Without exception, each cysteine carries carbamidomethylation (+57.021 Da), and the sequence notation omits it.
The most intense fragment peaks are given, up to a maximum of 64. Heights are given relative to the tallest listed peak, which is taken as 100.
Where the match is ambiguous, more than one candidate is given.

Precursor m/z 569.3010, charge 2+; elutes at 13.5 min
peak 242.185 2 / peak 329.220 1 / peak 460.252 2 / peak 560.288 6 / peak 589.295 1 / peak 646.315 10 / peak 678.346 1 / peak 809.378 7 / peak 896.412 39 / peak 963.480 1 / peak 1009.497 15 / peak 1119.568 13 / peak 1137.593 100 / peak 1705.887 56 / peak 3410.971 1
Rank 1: KISYGEGVER
Probability correct: 0.99
Monoisotopic mass: 1136.5826 Da | Mass error: +4.3 ppm | Explained intensity: 70% | Cleavages seen: 7 of 9 | Protein: Large ribosomal subunit protein bL19 (rplS, Q57AY9) | Residues: 68-77 | Taxon: Brucella abortus | Precursor neutral mass: 1136.587 Da
Assigned peaks: 460.252 y4; 589.295 y5; 646.315 y6; 809.378 y7; 896.412 y8; 1009.497 y9; 242.185 b2; 329.220 b3; 678.346 b6; 963.480 b9; 1137.593 precursor

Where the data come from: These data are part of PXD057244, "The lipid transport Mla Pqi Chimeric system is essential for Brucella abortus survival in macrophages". Sample species: Brucella abortus. Sample details: material: cell lysate; extract: Strep-tag affinity pull-down of MpcA (MagStrep XT beads). Enzyme: trypsin. MS used: timsTOF Pro.